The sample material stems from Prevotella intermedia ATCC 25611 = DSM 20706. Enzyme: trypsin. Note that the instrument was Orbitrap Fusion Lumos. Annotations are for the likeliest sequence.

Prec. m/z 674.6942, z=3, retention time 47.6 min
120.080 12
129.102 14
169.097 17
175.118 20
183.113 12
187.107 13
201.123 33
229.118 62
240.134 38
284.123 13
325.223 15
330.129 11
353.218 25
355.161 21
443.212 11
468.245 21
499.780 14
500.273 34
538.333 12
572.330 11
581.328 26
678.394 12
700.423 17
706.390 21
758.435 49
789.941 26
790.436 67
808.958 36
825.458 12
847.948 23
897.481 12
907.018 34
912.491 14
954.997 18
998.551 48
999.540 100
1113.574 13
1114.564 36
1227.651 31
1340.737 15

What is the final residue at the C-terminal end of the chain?
R = arginine.

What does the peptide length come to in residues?
It has 18 residues.

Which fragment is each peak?
175.12 y1+ +R
572.33 y4+ +FHL
700.42 y5+ +K
999.54 y8+ +PSN(deam)
500.27 y8++
1114.56 y9+ +D
1227.65 y10+ +L
1340.74 y11+ +L
706.39 y12++ +A
790.44 y14++ +PA
847.95 y15++ +D
897.48 y16++ +V
955.00 y17++ +D
229.12 b2+ +ID
443.21 b4+ +VD
201.12 a2+
169.10 int PA
240.13 int PAA
284.12 int DPA
330.13 int DVD
353.22 int PAAL
355.16 int DPAA
581.33 int PAALLD
120.08 F immonium

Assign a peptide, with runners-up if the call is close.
{"IDVDPAALLDPSN(deam)KFHLR": 0.95}

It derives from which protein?
TonB-dependent receptor (CLI71_08010, A0A2A6EEY0), residues 726 to 743; the same sequence is also encoded elsewhere (other genes: 13).

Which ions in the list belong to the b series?
b2 and b4.